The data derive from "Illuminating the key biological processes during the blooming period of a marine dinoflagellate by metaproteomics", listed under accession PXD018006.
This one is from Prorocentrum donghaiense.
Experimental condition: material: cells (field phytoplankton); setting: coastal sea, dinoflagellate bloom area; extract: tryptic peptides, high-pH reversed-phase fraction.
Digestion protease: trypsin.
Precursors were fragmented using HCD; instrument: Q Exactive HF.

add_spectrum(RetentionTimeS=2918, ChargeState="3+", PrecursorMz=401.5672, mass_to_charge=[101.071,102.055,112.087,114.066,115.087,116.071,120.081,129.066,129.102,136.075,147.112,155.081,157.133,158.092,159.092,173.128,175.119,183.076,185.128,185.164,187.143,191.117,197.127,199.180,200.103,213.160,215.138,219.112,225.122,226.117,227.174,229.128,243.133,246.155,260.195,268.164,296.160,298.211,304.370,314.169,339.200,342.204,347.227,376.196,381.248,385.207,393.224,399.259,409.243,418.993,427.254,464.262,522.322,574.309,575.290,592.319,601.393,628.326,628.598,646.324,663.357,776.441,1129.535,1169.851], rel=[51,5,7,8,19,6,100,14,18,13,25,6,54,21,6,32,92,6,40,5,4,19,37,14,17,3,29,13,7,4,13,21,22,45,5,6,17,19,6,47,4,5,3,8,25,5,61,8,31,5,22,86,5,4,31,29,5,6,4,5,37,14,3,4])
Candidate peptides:
* ELAILAQAFAR, very strong, 99%
Elemental formula: C55H91N15O15; Cleavages seen: 9 of 10; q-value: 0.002; From protein: EF-hand domain-containing protein (PCOR1329_LOCUS35103, A0ABN9T379); Residues the ladder does not order: E1-L2
Peak identities:
175.119  y1
246.155  y2
393.224  y3
464.262  y4
592.319  y5
663.357  y6
776.441  y7
243.133  b2
314.169  b3
427.254  b4
158.092  y1-NH3
229.128  y2-NH3
376.196  y3-NH3
575.290  y5-NH3
646.324  y6-NH3
225.122  b2-H2O
296.160  b3-H2O
409.243  b4-H2O
102.055  a1
215.138  a2
399.259  a4
157.133  internal LA-CO
185.128  internal LA
191.117  internal AF-CO
199.180  internal IL-CO
200.103  internal AQ
219.112  internal AF
227.174  internal IL
298.211  internal LAI
101.071  imm Q
112.087  imm R-NH3
120.081  imm F